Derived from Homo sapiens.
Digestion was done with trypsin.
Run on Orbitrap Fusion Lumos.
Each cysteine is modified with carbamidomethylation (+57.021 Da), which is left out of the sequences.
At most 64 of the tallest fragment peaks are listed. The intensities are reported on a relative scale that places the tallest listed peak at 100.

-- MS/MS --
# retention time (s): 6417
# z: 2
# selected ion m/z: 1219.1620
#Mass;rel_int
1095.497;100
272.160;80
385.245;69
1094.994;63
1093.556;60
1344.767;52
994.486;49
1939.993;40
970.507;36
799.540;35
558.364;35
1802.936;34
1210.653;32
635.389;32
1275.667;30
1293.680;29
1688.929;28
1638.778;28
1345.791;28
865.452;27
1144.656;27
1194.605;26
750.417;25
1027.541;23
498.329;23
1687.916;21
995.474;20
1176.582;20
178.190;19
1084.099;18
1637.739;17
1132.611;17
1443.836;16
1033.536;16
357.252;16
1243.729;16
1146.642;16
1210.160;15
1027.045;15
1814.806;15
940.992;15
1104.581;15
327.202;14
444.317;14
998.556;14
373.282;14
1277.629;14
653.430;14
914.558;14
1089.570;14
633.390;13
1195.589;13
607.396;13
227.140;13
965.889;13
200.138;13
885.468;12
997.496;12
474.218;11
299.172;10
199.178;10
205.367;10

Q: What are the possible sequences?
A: SALILHDDEVTVTEDKINALIK
P(correct): 99%

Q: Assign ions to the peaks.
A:
mz,ion
272.160,b3
299.172,internal INA
357.252,a4
373.282,y3
385.245,b4
444.317,y4
474.218,internal TEDK
498.329,b5
558.364,y5
607.396,a6
635.389,b6
750.417,b7
799.540,y7
865.452,b8
914.558,y8
970.507,y17^2+
994.486,b9
997.496,b18^2+
1027.045,y18^2+
1027.541,y18^2+ isotope
1089.570,b20^2+
1093.556,b10
1144.656,y10
1176.582,b11-18
1194.605,b11
1210.160,precursor-18^2+
1210.653,precursor-17^2+
1243.729,y11
1275.667,b12-18
1293.680,b12
1344.767,y12
1443.836,y13
1638.778,b15
1687.916,y15
1688.929,y15 isotope
1802.936,y16
1939.993,y17

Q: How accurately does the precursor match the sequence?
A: m/z (calc) = 1219.1629; error = -0.7 ppm.

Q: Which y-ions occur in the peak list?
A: y3, y4, y5, y7, y8, y10, y11, y12, y13, y15, y16, y17 and y18.